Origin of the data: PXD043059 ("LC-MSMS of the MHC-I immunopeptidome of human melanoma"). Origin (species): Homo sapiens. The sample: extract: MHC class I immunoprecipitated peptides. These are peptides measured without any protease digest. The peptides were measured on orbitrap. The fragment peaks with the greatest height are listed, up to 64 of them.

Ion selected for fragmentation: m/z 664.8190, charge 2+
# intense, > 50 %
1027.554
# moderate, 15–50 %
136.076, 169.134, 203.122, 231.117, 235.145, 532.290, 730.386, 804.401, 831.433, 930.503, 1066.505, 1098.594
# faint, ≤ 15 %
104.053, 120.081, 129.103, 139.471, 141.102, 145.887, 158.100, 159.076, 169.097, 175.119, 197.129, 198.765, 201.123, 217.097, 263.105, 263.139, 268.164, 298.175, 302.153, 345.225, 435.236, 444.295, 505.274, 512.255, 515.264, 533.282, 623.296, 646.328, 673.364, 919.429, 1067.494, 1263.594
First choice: YVFDGTNPPYR 99%
Formula: C62H85N15O18 | Calculated mass: 1327.6197 Da | Explained intensity: 32% | Backbone bonds with an ion: 7 of 10 | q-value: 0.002 | Species: Homo sapiens
Matched peaks: [(175.119, "y1"), (435.236, "y3"), (532.290, "y4"), (646.328, "y5"), (804.401, "y7"), (919.429, "y8"), (1066.505, "y9"), (263.139, "b2"), (515.264, "y4-NH3"), (235.145, "a2"), (120.081, "imm F"), (136.076, "imm Y")]